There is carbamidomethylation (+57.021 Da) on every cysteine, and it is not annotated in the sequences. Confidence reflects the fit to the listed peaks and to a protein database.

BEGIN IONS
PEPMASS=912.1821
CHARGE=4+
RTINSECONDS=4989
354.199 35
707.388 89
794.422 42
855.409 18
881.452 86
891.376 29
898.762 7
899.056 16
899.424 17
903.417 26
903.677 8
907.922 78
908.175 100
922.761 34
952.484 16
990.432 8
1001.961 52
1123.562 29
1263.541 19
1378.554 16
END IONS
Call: LDGGKGHNGGGGVDFFKPHETTNAEGNASSPHNLAR (60%) / something unlisted (40%)
Measured neutral mass: 3644.699 Da
Fragment annotation: y6++ 354.199 | y6+ 707.388 | y7+ 794.422 | y8+ 881.452 | y25+++ 899.424 | precursor-NH3++++ 907.922 | precursor-NH3++++ iso1 908.175 | y9+ 952.484 | b12-NH3+ 990.432 | y19++ 1001.961 | y11+ 1123.562

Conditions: Sample species: Pseudomonas putida KT2440. The sample: strain: PaW85 (KT2440 isogenic); material: whole cells; genotype: rluA deletion; medium: M9 glucose + casamino acids; time: mid-log phase. Digestion protease: trypsin. The peptides were measured on LTQ Orbitrap XL.